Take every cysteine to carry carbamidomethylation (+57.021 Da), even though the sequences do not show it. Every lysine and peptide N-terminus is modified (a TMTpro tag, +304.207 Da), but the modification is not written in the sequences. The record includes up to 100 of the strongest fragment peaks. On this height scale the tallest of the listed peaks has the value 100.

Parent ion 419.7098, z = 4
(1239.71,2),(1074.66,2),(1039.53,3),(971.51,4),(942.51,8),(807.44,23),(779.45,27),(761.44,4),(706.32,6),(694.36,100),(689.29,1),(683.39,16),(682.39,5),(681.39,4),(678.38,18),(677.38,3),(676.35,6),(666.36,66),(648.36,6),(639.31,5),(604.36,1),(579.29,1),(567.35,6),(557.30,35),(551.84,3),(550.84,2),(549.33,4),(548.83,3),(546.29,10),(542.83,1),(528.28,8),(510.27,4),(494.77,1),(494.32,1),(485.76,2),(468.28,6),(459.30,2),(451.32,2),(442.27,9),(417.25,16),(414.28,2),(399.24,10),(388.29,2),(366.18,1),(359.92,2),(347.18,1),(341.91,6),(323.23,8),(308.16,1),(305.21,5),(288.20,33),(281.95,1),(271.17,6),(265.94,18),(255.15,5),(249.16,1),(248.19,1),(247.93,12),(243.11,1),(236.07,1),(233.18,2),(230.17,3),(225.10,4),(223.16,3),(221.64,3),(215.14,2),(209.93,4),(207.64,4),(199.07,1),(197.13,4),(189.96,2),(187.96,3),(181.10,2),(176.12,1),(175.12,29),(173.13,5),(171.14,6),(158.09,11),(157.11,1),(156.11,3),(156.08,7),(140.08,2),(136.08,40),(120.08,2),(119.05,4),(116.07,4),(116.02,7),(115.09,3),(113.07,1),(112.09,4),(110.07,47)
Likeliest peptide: HDHIYCEEIR (99%)
Mods: only the fixed ones; Formula: C66[13C]7H111N19[15N]2O22S; Theoretical neutral mass: 1674.8109 Da; Explained intensity: 66%; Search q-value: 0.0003; Organism: Python bivittatus; Precursor neutral mass: 1674.810 Da
Peak identities: b3 at 694.36; a3 at 666.36; immonium H at 110.07; immonium Y at 136.08; b2 at 557.30; y2 at 288.20; y1 at 175.12; a4 at 779.45; b4 at 807.44; y3 at 417.25; y1-NH3 at 158.09; y4 at 546.29; y3-H2O at 399.24; b1 at 442.27; y4-H2O at 528.28; y5 at 706.32; b3-H2O at 676.35; y2-NH3 at 271.17; tag ion at 305.21; immonium R-NH3 at 112.09; b1 2+ at 221.64; a1 at 414.28; b5 2+ at 485.76; y5-NH3 at 689.29; y1-H2O at 157.11; internal DHI at 366.18

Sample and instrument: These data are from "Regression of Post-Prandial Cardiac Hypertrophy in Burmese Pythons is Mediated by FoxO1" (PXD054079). The material is from Python bivittatus. Sample details: material: heart ventricle tissue; mixed: pooled feeding timepoints (TMT multiplex). Cleavage enzyme: trypsin. Instrument = Q Exactive HF-X. Processing: isotope clusters collapsed and converted to charge 1; other peaks left as measured.